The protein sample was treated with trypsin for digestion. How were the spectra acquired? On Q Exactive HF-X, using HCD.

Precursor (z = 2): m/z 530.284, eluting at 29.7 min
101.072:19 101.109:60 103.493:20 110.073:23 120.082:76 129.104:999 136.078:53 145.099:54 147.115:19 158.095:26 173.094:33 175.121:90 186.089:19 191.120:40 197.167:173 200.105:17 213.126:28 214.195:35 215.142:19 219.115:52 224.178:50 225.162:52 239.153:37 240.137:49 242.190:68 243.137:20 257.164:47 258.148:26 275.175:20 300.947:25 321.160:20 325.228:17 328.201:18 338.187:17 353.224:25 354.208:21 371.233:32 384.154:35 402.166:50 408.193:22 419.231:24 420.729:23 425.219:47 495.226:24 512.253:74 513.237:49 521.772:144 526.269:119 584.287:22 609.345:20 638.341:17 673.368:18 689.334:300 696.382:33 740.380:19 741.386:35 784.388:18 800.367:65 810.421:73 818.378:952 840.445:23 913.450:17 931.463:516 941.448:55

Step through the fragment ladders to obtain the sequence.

Precursor m/z = 530.284, charge = 2+, neutral mass = 1058.553 Da.

The y ions, taken from the C-terminus, build up from water plus a proton (19.018):
y1 175.121: +156.103 = R
y2 338.187: +163.066 = Y
y3 425.219: +87.032 = S
y4 526.269: +101.050 = T
y5 689.334: +163.065 = Y
y6 818.378: +129.044 = E
y7 931.463: +113.085 = L/I
Spacing between the final y ion and MH+: 128.10 = K

b series, read from the N-terminus, starting from a proton (1.007):
b2 242.190: +241.183 = a gap consistent with K + L/I
b3 371.233: +129.043 = E

Match = KIEYTSYR, mass (calc.) = 1058.540 Da. The steps do not tell L from I, so the letters chosen there are not shown by the ladders.

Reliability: very high
Peak identities:
175.121  y1
338.187  y2
425.219  y3
526.269  y4
689.334  y5
818.378  y6
931.463  y7
242.190  b2
371.233  b3
158.095  y1-NH3
321.160  y2-NH3
408.193  y3-NH3
800.367  y6-H2O
913.450  y7-H2O
224.178  b2-H2O
225.162  b2-NH3
353.224  b3-H2O
354.208  b3-NH3
101.109  a1
214.195  a2
521.772  prec-NH3 2+
215.142  internal IE-CO
243.137  internal IE
136.078  immonium Y